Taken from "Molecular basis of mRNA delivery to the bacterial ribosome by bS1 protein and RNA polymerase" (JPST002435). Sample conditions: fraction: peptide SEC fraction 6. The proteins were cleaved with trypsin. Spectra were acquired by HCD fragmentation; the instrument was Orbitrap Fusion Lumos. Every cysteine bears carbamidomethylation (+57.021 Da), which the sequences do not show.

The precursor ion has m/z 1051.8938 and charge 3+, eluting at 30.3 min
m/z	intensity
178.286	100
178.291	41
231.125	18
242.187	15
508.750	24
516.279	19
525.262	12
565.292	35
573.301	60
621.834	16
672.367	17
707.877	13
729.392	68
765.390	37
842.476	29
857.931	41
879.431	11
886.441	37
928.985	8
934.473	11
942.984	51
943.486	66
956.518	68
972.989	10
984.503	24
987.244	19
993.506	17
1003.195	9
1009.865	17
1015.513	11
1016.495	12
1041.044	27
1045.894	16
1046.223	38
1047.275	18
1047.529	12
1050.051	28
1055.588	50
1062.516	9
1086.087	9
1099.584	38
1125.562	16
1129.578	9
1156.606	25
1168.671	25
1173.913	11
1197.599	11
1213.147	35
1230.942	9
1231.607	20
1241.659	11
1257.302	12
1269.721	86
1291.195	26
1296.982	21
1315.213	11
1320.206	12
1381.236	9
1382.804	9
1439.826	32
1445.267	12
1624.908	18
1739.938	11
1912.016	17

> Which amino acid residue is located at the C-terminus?
K = lysine.

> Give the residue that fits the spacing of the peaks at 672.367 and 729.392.
The gap comes to 57.025. The residue that fits is glycine (G), residue mass 57.021.

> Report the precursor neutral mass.
M = (m/z − 1.00728) × 3 = 3152.660 Da.

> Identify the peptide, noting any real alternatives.
KHQMPAWHLITADGQGITLVNIGVGPSNAK 99%

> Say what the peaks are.
b8²⁺ 508.750, y5 516.279, b4 525.262, b9²⁺ 565.292, y6 573.301, b10²⁺ 621.834, y7 672.367, b12²⁺ 707.877, y8 729.392, b13²⁺ 765.390, y9 842.476, b15²⁺ 857.931, b7 879.431, b16²⁺ 886.441, b17-NH3²⁺ 934.473, b17²⁺ 942.984, b17²⁺ iso1 943.486, y10 956.518, b18-H2O²⁺ 984.503, b18²⁺ 993.506, b8 1016.495, b19-H2O²⁺ 1041.044, precursor-H2O³⁺ 1045.894, precursor-NH3³⁺ 1046.223, b19²⁺ 1050.051, y11 1055.588, b20²⁺ 1099.584, b9 1129.578, b21²⁺ 1156.606, y12 1168.671, b22²⁺ 1213.147, b23²⁺ 1241.659, y13 1269.721, b24²⁺ 1291.195, y26²⁺ 1315.213, y14 1382.804, y15 1439.826, y17 1624.908, y18 1739.938, y20 1912.016

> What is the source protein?
AMP nucleosidase (amn, P0AE13), residues 257 to 286.

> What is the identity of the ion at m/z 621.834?
That's b10²⁺ at m/z 621.834, in other words the first 10 residues (KHQMPAWHLI), charge 2+.

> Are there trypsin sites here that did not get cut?
Uncut after K1; total 1.